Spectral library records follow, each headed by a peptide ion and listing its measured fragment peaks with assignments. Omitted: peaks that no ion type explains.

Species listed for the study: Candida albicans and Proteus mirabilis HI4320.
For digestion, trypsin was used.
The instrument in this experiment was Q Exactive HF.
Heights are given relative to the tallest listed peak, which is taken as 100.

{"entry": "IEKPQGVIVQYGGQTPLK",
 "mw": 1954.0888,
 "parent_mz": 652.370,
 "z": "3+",
 "mz_values": [129.103, 130.086, 136.076, 147.113, 183.149, 185.165, 186.088, 211.144, 213.159, 215.139, 226.119, 228.134, 243.109, 243.134, 260.197, 270.180, 283.139, 339.240, 341.219, 344.157, 354.214, 357.250, 382.208, 406.171, 440.285, 458.298, 495.292, 569.329, 643.378, 682.391, 683.377, 700.398, 734.413, 752.430, 837.522, 863.463, 865.506, 964.583, 974.494, 991.522, 1090.579],
 "intensity_values": [39, 10, 52, 28, 24, 12, 7, 13, 8, 15, 21, 17, 9, 13, 10, 8, 15, 6, 5, 7, 21, 100, 37, 6, 4, 24, 23, 5, 16, 4, 6, 70, 7, 31, 5, 50, 24, 8, 17, 14, 6],
 "assignment": ["y1-H2O", "y1-NH3", "Imm-Y", "y1", "int PL-CO", "int VI-CO", "int QG", "int PL", "int VI", "a2", "int PQ", "int VQ", "int GGQ", "b2", "y2", "int GVI", "int PQG", "y3-H2O", "int IVQ", "int GGQT", "int KPQ", "y3", "int PQGV", "int QYGG", "y4-H2O", "y4", "int PQGVI", "y5-NH3", "y6", "y7-H2O", "y7-NH3", "y7", "b7-H2O", "b7", "a8", "y8", "b8", "b9", "y9-NH3", "y9", "y10"]}
Posterior probability: 0.99

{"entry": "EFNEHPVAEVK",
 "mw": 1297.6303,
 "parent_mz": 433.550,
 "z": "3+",
 "mz_values": [120.081, 129.102, 130.086, 147.112, 228.170, 246.181, 249.123, 268.165, 300.154, 357.213, 363.141, 381.151, 397.208, 446.262, 496.273, 545.325, 642.380],
 "intensity_values": [100, 33, 20, 24, 3, 17, 7, 8, 4, 5, 6, 6, 16, 9, 6, 3, 22],
 "assignment": ["Imm-F", "y1-H2O", "y1-NH3", "y1", "y2-H2O", "y2", "a2", "int PVA", "int VAE", "y3-H2O", "int NEH-H2O", "int NEH", "int PVAE", "y4", "int PVAEV", "y5", "y6"]}
Posterior probability: 0.99

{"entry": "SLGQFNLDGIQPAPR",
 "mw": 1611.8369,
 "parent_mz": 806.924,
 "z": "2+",
 "mz_values": [120.081, 173.128, 175.119, 186.087, 201.123, 240.135, 255.144, 272.171, 423.237, 440.261, 568.320, 738.422, 853.454, 966.532, 1080.577, 1227.641],
 "intensity_values": [40, 90, 18, 24, 53, 11, 32, 30, 12, 69, 28, 100, 51, 33, 36, 30],
 "assignment": ["Imm-F", "a2", "y1", "int GQ", "b2", "b3-H2O", "y2-NH3", "y2", "y4-NH3", "y4", "y5", "y7", "y8", "y9", "y10", "y11"]}
Posterior probability: 0.99

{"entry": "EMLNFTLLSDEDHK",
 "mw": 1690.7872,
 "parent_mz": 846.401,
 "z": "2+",
 "mz_values": [120.081, 129.102, 130.086, 233.096, 261.091, 266.161, 284.173, 356.162, 399.201, 470.229, 528.243, 617.282, 643.275, 730.301, 843.384, 956.469, 1057.522, 1204.581],
 "intensity_values": [77, 28, 15, 90, 71, 34, 100, 15, 16, 48, 22, 15, 15, 38, 43, 28, 36, 22],
 "assignment": ["Imm-F", "y1-H2O", "y1-NH3", "a2", "b2", "y2-H2O", "y2", "b3-H2O", "y3", "y8-NH3^2+", "y4", "b5-H2O", "y5", "y6", "y7", "y8", "y9", "y10"]}
Posterior probability: 0.99